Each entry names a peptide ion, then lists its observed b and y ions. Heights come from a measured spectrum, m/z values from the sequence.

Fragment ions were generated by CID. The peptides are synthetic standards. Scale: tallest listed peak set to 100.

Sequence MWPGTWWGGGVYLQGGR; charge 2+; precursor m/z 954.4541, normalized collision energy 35
(530.305, 1) "y5"
(693.368, 3) "y6"
(759.328, 3) "b6"
(795.894, 100) "y15^2"
(849.458, 1) "y8"
(888.934, 2) "y16^2"
(906.479, 2) "y9"
(945.408, 5) "b7"
(963.501, 5) "y10"
(1149.580, 6) "y11"
(1335.659, 2) "y12"
(1590.781, 3) "y15"

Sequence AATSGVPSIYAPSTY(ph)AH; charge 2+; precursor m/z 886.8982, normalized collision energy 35
(470.144, 2) "y3"
(487.251, 14) "b6"
(643.776, 6) "y11^2"
(658.223, 2) "y5"
(671.336, 1) "b8"
(693.310, 2) "y12^2"
(721.821, 2) "y13^2"
(755.276, 27) "y6"
(765.337, 2) "y14^2"
(784.420, 9) "b9"
(815.861, 4) "y15^2"
(826.313, 16) "y7"
(851.380, 2) "y16^2"
(947.483, 6) "b10"
(989.376, 20) "y8"
(1018.520, 12) "b11"
(1102.460, 4) "y9"
(1189.493, 2) "y10"
(1286.545, 100) "y11"
(1442.635, 2) "y13"

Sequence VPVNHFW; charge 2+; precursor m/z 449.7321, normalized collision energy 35
(197.128, 5) "b2"
(205.097, 11) "y1"
(296.197, 1) "b3"
(347.687, 3) "b6^2"
(352.166, 13) "y2"
(400.198, 100) "y6^2"
(410.240, 2) "b4"
(547.299, 10) "b5"
(603.267, 4) "y4"
(694.367, 13) "b6"
(702.336, 13) "y5"
(799.389, 13) "y6"

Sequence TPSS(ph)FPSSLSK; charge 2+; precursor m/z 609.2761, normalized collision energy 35
(199.108, 5) "b2"
(234.145, 5) "y2"
(261.150, 3) "y5^2"
(286.140, 4) "b3"
(309.676, 1) "y6^2"
(347.229, 6) "y3"
(383.211, 4) "y7^2"
(434.261, 4) "y4"
(453.138, 2) "b4"
(466.710, 4) "y8^2"
(510.226, 10) "y9^2"
(521.293, 4) "y5"
(558.752, 28) "y10^2"
(600.207, 100) "b5"
(618.346, 22) "y6"
(697.259, 1) "b6"
(765.414, 12) "y7"
(784.291, 2) "b7"
(871.323, 1) "b8"
(932.412, 4) "y8"
(1019.445, 5) "y9"
(1071.439, 2) "b10"

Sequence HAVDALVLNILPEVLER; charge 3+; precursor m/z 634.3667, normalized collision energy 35
(304.162, 2) "y2"
(353.698, 3) "b7^2"
(371.708, 18) "y6^2"
(410.240, 12) "b8^2"
(417.246, 3) "y3"
(428.250, 9) "y7^2"
(467.261, 20) "b9^2"
(484.792, 1) "y8^2"
(516.314, 2) "y4"
(523.803, 81) "b10^2"
(541.814, 5) "y9^2"
(580.345, 47) "b11^2"
(598.356, 6) "y10^2"
(607.320, 4) "b6"
(628.872, 9) "b12^2"
(645.357, 2) "y5"
(706.388, 18) "b7"
(742.409, 100) "y6"
(742.927, 41) "b14^2"
(799.469, 6) "b15^2"
(819.472, 5) "b8"
(855.493, 46) "y7"
(863.991, 4) "b16^2"
(933.515, 15) "b9"
(968.578, 4) "y8"
(1046.599, 9) "b10"
(1082.620, 5) "y9"
(1159.683, 5) "b11"

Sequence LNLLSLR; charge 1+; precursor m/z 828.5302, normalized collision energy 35
(288.203, 11) "y2"
(341.218, 100) "b3"
(375.235, 15) "y3"
(454.302, 13) "b4"
(488.319, 18) "y4"
(541.334, 27) "b5"
(601.403, 37) "y5"
(654.419, 15) "b6"
(715.446, 10) "y6"

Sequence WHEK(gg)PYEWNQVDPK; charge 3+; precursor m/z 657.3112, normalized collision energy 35
(227.098, 2) "b3^2"
(244.166, 21) "y2"
(324.146, 6) "b2"
(359.193, 2) "y3"
(396.693, 1) "b5^2"
(443.725, 3) "y7^2"
(453.188, 3) "b3"
(458.261, 3) "y4"
(478.225, 2) "b6^2"
(542.746, 9) "b7^2"
(586.320, 7) "y5"
(635.786, 14) "b8^2"
(638.304, 2) "y10^2"
(692.807, 5) "b9^2"
(695.326, 6) "b4"
(700.362, 5) "y6"
(756.836, 7) "b10^2"
(759.373, 2) "y11^2"
(806.371, 11) "b11^2"
(823.894, 7) "y12^2"
(863.884, 100) "b12^2"
(886.442, 7) "y7"
(892.424, 2) "y13^2"
(912.410, 2) "b13^2"
(955.442, 2) "b6"
(1015.484, 2) "y8"
(1084.485, 3) "b7"

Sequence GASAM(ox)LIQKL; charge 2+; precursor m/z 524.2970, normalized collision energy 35
(260.197, 14) "y2"
(388.255, 9) "y3"
(416.752, 1) "y7^2"
(434.170, 4) "b5"
(458.750, 100) "b9^2"
(460.268, 9) "y8^2"
(495.786, 5) "y9^2"
(501.340, 95) "y4"
(547.254, 6) "b6"
(614.424, 2) "y5"
(660.339, 18) "b7"
(761.459, 2) "y6"
(788.397, 36) "b8"
(916.492, 14) "b9"
(919.528, 2) "y8"

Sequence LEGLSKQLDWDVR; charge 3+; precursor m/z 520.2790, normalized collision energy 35
(243.134, 11) "b2"
(274.187, 10) "y2"
(300.155, 2) "b3"
(389.214, 2) "y3"
(413.239, 2) "b4"
(435.258, 1) "b8^2"
(492.772, 5) "b9^2"
(573.799, 11) "y9^2"
(575.294, 7) "y4"
(585.811, 1) "b10^2"
(630.341, 2) "y10^2"
(643.325, 14) "b11^2"
(658.852, 100) "y11^2"
(690.321, 4) "y5"
(723.373, 10) "y12^2"

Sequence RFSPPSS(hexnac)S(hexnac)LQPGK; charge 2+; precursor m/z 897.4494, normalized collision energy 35
(301.187, 3) "y3"
(795.886, 100) "b11^2"
(1493.712, 3) "b10"
(1590.765, 5) "b11"